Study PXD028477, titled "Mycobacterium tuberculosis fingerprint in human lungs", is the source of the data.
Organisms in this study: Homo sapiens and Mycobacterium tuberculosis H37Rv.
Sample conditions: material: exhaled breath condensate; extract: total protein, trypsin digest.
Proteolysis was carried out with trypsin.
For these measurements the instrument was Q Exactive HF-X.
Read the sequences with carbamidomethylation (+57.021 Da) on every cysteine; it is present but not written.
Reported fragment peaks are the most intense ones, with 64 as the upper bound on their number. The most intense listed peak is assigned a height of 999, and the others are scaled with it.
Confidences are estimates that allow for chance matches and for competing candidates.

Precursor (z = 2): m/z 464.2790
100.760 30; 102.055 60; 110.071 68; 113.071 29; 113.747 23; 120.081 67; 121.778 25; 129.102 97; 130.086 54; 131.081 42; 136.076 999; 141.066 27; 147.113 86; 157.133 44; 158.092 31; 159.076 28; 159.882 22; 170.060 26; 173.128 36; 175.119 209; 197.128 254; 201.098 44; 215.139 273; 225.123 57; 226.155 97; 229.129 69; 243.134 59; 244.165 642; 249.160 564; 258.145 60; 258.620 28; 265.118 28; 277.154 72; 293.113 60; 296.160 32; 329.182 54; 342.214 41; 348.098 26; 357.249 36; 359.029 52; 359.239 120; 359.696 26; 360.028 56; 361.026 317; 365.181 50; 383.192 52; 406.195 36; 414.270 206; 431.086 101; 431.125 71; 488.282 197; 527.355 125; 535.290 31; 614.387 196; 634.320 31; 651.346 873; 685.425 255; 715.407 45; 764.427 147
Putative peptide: ELASLGLPK, 99%
PTMs: none; Theoretical neutral mass: 926.5437 Da; Precursor error: -0.3 ppm; Share of listed intensity explained: 33%; Organism: Mycobacterium tuberculosis
Annotation:
y2: 244.165
a2: 215.139
y7: 685.425
y4: 414.270
y6: 614.387
y5: 527.355
y1-H2O: 129.102
y2-H2O: 226.155
y1: 147.113
internal SLG: 258.145
a1: 102.055
b2: 243.134
b2-H2O: 225.123
internal ASLG: 329.182
y1-NH3: 130.086
b4-H2O: 383.192
y3: 357.249
b3-H2O: 296.160
Probable co-eluting peptide: YLYEIAR (2+), giving y1 175.119, b2 277.154, y3 359.239, y4 488.282, y5 651.346, y6 764.427